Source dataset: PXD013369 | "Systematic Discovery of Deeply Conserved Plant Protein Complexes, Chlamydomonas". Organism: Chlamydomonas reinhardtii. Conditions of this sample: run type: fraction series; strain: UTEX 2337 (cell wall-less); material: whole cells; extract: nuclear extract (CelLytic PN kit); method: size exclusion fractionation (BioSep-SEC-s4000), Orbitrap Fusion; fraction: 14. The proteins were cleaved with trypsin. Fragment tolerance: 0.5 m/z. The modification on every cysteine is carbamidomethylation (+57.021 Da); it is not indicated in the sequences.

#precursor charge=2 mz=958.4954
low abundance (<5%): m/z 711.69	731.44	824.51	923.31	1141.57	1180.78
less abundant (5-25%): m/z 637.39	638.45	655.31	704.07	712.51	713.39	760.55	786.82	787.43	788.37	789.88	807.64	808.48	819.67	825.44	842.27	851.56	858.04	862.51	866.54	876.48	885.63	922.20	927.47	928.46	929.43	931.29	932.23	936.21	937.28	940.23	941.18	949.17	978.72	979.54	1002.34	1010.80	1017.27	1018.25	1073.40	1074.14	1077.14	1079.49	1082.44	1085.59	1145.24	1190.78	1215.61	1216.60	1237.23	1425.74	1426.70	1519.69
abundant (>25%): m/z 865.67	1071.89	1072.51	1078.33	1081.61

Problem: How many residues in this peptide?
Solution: Residue count: 16.

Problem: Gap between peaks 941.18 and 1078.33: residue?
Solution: The residue mass of histidine (H) is 137.06, which matches the gap of 137.15.

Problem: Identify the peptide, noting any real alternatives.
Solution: TLEFPIHHSNVMLYSK (almost certain)

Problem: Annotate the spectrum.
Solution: 941.18 y8 | 1078.33 y9 | 1215.61 y10 | 1425.74 y12 | 713.39 y12^2 | 786.82 y13^2 | 851.56 y14^2 | 638.45 b11^2 | 1519.69 b13 | 760.55 b13^2 | 885.63 b15^2 | 1079.49 y9+i | 1216.60 y10+i | 1426.70 y12+i